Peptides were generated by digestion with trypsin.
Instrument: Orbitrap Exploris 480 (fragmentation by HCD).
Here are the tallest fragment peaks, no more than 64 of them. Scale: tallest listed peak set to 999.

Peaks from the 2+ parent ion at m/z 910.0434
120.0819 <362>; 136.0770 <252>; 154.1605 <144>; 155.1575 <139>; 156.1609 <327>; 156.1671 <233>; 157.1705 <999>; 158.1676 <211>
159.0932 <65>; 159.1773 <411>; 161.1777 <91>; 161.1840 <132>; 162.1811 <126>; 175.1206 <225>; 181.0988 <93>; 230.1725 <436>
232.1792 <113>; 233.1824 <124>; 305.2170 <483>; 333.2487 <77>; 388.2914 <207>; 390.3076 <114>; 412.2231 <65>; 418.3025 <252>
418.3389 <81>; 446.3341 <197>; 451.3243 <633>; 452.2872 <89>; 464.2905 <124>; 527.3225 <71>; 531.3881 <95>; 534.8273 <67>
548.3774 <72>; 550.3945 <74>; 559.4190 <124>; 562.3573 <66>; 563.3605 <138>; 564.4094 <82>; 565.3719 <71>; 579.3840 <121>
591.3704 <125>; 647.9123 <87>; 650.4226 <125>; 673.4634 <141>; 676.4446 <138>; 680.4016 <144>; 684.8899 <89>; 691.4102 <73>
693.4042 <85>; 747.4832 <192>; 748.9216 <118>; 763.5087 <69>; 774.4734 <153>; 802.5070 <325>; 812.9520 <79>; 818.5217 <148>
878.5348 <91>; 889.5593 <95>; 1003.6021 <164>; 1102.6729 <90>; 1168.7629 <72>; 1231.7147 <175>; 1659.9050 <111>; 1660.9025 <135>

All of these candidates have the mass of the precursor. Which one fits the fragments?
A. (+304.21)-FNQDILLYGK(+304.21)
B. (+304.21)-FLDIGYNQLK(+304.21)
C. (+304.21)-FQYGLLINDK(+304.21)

The answer is B. Matched b and y ions: 2 for A, 5 for B and 3 for C.

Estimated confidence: 95%
Peak assignments: 120.0819 [F immonium], 136.0770 [Y immonium], 305.2170 [intact tag], 451.3243 [y1], 452.2872 [b1], 564.4094 [y2], 565.3719 [b2], 680.4016 [b3]